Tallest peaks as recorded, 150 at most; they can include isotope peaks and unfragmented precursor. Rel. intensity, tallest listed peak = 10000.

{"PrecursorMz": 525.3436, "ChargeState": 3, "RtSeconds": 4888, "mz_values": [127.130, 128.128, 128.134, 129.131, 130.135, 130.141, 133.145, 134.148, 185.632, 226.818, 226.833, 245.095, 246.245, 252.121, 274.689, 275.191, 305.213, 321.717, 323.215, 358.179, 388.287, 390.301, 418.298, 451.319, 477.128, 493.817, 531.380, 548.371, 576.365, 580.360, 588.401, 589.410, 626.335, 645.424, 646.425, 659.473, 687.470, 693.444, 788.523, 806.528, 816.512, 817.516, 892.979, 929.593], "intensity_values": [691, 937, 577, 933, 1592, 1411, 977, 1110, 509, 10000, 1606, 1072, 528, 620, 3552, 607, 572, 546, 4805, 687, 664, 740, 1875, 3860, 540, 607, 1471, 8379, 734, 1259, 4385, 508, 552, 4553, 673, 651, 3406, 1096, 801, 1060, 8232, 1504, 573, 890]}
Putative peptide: [TMTpro]-LLGVEIPPK[TMTpro]
Probability: 0.99
Formula: C62[13C]14H130N12[15N]4O18 | Theoretical neutral mass: 1573.0100 Da | Bonds covered: 8 of 8 | Protein: NADH-quinone oxidoreductase subunit C/D (nuoC, Q6MIR5) | Position in protein: 255-263 | Organism: Bdellovibrio bacteriovorus | Order not shown by the fragments: none
Assigned peaks: reporter (127.130) | reporter (128.128) | reporter (128.134) | reporter (129.131) | reporter (130.135) | reporter (130.141) | reporter (133.145) | reporter (134.148) | y2++ (274.689) | y2++ isotope (275.191) | tag ion (305.213) | y3++ (323.215) | a1 (390.301) | b1 (418.298) | y1 (451.319) | y6++ (493.817) | b2 (531.380) | y2 (548.371) | b3 (588.401) | b3 isotope (589.410) | y3 (645.424) | y3 isotope (646.425) | a4 (659.473) | b4 (687.470) | a5 (788.523) | b5 (816.512) | b5 isotope (817.516) | b6 (929.593)

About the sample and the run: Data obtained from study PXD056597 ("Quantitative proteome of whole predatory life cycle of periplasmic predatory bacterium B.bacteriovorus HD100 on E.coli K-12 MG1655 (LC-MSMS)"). Source species: Bdellovibrio bacteriovorus HD100. The sample: strain: HD100 and K-12 MG1655; material: cell pellet; genotype: wild type; medium: Ca/HEPES buffer. Proteolysis: trypsin. The measurements were made on Orbitrap Fusion Lumos.